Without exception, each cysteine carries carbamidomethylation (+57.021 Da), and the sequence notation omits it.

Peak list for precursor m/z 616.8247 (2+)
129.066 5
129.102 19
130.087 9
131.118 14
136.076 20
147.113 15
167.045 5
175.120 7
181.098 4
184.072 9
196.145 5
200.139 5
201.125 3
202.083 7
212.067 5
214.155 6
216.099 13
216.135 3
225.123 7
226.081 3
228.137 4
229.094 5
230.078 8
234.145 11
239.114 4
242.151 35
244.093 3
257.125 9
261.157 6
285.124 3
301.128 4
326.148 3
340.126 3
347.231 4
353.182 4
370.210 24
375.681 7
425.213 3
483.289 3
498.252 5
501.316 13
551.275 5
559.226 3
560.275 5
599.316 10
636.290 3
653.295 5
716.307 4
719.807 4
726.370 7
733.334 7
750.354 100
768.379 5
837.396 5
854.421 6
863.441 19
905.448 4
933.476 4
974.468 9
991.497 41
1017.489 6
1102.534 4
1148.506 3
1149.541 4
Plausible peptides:
1) IQQIPNNYSR (99%)
Monoisotopic mass: 1231.6309 Da
Explained intensity: 56%
Bonds covered: 7 of 9
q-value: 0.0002
Measured neutral mass: 1231.635 Da
Ion assignments:
| m/z | ion |
|---|---|
| 136.076 | Y immonium |
| 175.120 | y1 |
| 214.155 | a2 |
| 225.123 | b2-NH3 |
| 229.094 | internal NN |
| 242.151 | b2 |
| 257.125 | internal QQ |
| 326.148 | internal PNN |
| 353.182 | b3-NH3 |
| 370.210 | b3 |
| 375.681 | y6++ |
| 425.213 | y3 |
| 483.289 | b4 |
| 551.275 | y9-H2O++ |
| 560.275 | y9++ |
| 653.295 | y5 |
| 733.334 | y6-NH3 |
| 750.354 | y6 |
| 863.441 | y7 |
| 974.468 | y8-NH3 |
| 991.497 | y8 |
| 1102.534 | y9-NH3 |

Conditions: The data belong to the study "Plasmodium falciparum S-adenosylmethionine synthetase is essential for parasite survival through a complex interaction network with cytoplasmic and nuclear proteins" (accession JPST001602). Conditions of this sample: organism: Plasmodium falciparum; strain: NF54; extract: streptavidin pull-down of biotinylated proteins; method: nanoLC-MS/MS Orbitrap Exploris 480 DDA positive mode. Proteolysis was carried out with trypsin. Ion dissociation was performed by HCD.